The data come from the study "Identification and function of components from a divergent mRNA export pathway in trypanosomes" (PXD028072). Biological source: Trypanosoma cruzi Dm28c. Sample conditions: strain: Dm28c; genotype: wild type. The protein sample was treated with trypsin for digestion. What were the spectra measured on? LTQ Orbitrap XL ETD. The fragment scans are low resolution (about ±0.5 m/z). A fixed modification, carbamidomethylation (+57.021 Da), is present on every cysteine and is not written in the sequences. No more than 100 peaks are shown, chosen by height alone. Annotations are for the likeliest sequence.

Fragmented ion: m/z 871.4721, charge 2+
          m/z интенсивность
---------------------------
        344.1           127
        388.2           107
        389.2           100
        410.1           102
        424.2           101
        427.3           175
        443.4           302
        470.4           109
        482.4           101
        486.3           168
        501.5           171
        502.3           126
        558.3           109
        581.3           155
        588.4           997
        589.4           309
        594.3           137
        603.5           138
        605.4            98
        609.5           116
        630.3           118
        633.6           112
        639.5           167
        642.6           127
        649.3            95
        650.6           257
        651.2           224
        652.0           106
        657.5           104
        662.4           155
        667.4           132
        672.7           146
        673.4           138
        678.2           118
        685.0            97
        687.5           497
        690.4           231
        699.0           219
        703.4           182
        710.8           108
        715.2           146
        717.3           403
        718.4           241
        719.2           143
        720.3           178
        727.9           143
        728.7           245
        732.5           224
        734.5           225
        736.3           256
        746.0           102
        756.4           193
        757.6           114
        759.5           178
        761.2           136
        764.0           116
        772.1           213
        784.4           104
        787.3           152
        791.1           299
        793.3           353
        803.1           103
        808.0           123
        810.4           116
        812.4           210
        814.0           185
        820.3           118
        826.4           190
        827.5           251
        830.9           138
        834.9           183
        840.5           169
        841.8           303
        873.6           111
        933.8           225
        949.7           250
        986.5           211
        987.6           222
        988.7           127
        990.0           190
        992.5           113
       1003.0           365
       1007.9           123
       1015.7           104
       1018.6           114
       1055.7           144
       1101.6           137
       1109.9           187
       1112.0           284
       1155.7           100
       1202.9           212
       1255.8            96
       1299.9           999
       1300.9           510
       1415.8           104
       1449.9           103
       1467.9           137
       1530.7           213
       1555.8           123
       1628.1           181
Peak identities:
- y(3), 388.2
- b(4), 443.4
- y(4), 501.5
- y(5), 588.4
- y(5)+i, 589.4
- b(6)-H2O, 609.5
- y(11)(2+), 650.6
- y(6), 687.5
- b(7), 756.4
- y(7), 873.6
- y(8), 986.5
- b(9), 1055.7
- y(10), 1202.9
- y(11), 1299.9
- y(11)+i, 1300.9
- b(13)-H2O, 1449.9
- b(13), 1467.9
Rank 1: VLDDPSELWVSLLQK (confidence 99%)
Formula: C80H128N18O25; Monoisotopic mass: 1740.9298 Da; Precursor error: -0.1 ppm; Share of listed intensity explained: 28%; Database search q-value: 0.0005; Protein's organism: Trypanosoma cruzi; Measured neutral mass: 1740.930 Da; Order not shown by the fragments: V1-D4, S6-E7, Q14-K15